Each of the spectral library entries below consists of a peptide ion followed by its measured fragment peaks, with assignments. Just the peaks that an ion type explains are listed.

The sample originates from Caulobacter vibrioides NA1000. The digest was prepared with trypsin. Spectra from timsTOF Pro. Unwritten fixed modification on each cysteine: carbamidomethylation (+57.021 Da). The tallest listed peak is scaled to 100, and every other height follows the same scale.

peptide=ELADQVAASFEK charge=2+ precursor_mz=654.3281
mz=235.11, h=2, ion=internal SF; mz=244.09, h=2, ion=internal DQ; mz=276.16, h=6, ion=y2; mz=296.16, h=2, ion=b3-H2O; mz=314.17, h=5, ion=b3; mz=411.19, h=7, ion=b4-H2O; mz=423.22, h=3, ion=y3; mz=428.21, h=5, ion=internal LADQ; mz=489.23, h=4, ion=y9-NH3^2; mz=510.26, h=16, ion=y4;
mz=533.26, h=3, ion=y10^2; mz=539.25, h=15, ion=b5-H2O; mz=581.29, h=29, ion=y5; mz=589.80, h=8, ion=y11^2; mz=638.31, h=19, ion=b6-H2O; mz=652.33, h=100, ion=y6; mz=656.32, h=8, ion=b6; mz=751.40, h=50, ion=y7; mz=780.39, h=2, ion=b8-H2O; mz=798.40, h=2, ion=b8;
mz=861.45, h=7, ion=y8-H2O; mz=862.44, h=3, ion=y8-NH3; mz=879.46, h=16, ion=y8; mz=885.44, h=2, ion=b9; mz=994.48, h=25, ion=y9; mz=1065.52, h=38, ion=y10
Posterior probability: 0.99

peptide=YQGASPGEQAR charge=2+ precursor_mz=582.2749
mz=257.13, h=4, ion=internal QGA; mz=292.13, h=10, ion=b2; mz=329.17, h=8, ion=y6^2; mz=331.14, h=3, ion=b3-H2O; mz=349.15, h=12, ion=b3; mz=403.16, h=6, ion=b4-NH3; mz=420.19, h=3, ion=b4; mz=489.21, h=3, ion=b5-H2O; mz=491.73, h=5, ion=y10-H2O^2; mz=507.22, h=5, ion=b5;
mz=560.28, h=2, ion=y5; mz=573.76, h=11, ion=p-NH3^2; mz=604.28, h=2, ion=b6; mz=657.33, h=60, ion=y6; mz=744.36, h=23, ion=y7; mz=790.34, h=2, ion=b8; mz=815.40, h=16, ion=y8; mz=872.42, h=100, ion=y9; mz=989.42, h=2, ion=b10; mz=1163.54, h=28, ion=p
Posterior probability: 0.99

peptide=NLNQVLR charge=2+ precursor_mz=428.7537
mz=200.14, h=2, ion=a2; mz=211.11, h=1, ion=b2-NH3; mz=243.11, h=1, ion=internal NQ; mz=271.18, h=1, ion=y2-NH3; mz=288.20, h=5, ion=y2; mz=342.18, h=3, ion=b3; mz=369.26, h=2, ion=y3-H2O; mz=370.24, h=2, ion=y3-NH3; mz=387.27, h=6, ion=y3; mz=498.30, h=9, ion=y4-NH3;
mz=515.33, h=26, ion=y4; mz=569.31, h=1, ion=b5; mz=612.35, h=23, ion=y5-NH3; mz=629.37, h=100, ion=y5; mz=742.46, h=10, ion=y6
Posterior probability: 0.98